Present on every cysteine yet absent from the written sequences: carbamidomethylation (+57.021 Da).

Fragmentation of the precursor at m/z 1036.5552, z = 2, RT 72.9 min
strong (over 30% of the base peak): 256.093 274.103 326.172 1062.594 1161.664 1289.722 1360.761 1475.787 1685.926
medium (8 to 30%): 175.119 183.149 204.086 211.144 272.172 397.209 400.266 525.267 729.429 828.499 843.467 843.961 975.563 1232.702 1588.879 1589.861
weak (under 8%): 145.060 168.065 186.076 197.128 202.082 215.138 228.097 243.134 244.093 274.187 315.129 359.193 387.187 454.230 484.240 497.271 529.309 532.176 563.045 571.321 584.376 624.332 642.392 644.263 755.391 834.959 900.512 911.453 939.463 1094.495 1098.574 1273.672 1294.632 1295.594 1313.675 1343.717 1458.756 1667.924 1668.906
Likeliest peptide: GSELPLDAGAVSFVSLEKPR
Assignment confidence: 99%
PTMs: none
Molecular formula: C92H150N24O30
Residues whose order the peaks leave open: G1-S2
Fragment ions:
145.060,b2
175.119,y1
183.149,internal LP-CO
211.144,internal LP
215.138,internal EL-CO
243.134,internal EL
244.093,internal DAG
256.093,b3-H2O
272.172,y2
274.103,b3
315.129,internal DAGA
326.172,internal PLD
359.193,a4
387.187,b4
397.209,internal PLDA
400.266,y3
454.230,internal PLDAG
484.240,b5
525.267,internal PLDAGA
529.309,y4
642.392,y5
729.429,y6
828.499,y7
834.959,y16-NH3++
843.467,y16++
843.961,y16++ iso1
911.453,b10
975.563,y8
1062.594,y9
1161.664,y10
1232.702,y11
1289.722,y12
1360.761,y13
1458.756,y14-NH3
1475.787,y14
1588.879,y15
1667.924,y16-H2O
1668.906,y16-NH3
1685.926,y16

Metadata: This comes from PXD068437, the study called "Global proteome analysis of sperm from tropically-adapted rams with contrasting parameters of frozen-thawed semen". The sample was prepared from Ovis aries. Conditions of this sample: strain: hair sheep. Protease: trypsin. MS/MS acquired on Q Exactive Plus.